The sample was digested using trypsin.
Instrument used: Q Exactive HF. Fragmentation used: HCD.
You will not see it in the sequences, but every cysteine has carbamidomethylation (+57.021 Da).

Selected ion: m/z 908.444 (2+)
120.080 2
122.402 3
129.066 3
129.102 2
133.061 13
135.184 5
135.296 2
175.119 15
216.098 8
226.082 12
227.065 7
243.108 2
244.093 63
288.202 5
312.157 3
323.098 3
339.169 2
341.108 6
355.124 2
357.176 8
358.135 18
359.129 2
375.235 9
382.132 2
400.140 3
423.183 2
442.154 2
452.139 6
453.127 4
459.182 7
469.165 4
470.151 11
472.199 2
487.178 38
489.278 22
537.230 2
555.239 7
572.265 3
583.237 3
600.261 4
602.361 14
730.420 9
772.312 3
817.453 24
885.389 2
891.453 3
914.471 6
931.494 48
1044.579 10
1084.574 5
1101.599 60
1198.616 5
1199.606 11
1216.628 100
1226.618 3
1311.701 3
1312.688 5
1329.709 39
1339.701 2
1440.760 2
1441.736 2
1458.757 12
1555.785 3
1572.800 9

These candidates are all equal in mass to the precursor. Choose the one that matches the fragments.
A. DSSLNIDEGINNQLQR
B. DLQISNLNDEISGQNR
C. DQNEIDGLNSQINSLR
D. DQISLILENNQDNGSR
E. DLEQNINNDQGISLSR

C. The number of matched b and y ions is 1 for A, 2 for B, 20 for C, 4 for D and 5 for E.

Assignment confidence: 99%
Marked peaks:
- 175.119: y1
- 288.202: y2
- 375.235: y3
- 489.278: y4
- 602.361: y5
- 730.420: y6
- 817.453: y7
- 931.494: y8
- 1044.579: y9
- 1101.599: y10
- 1216.628: y11
- 1329.709: y12
- 1458.757: y13
- 1572.800: y14
- 244.093: b2
- 358.135: b3
- 487.178: b4
- 600.261: b5
- 772.312: b7
- 885.389: b8
- 914.471: y8-NH3
- 1084.574: y10-NH3
- 1198.616: y11-H2O
- 1199.606: y11-NH3
- 1311.701: y12-H2O
- 1312.688: y12-NH3
- 1441.736: y13-NH3
- 226.082: b2-H2O
- 227.065: b2-NH3
- 341.108: b3-NH3
- 469.165: b4-H2O
- 470.151: b4-NH3
- 583.237: b5-NH3
- 216.098: a2
- 459.182: a4
- 572.265: a5
- 243.108: int(QN)
- 339.169: int(NEI-H2O)
- 357.176: int(NEI)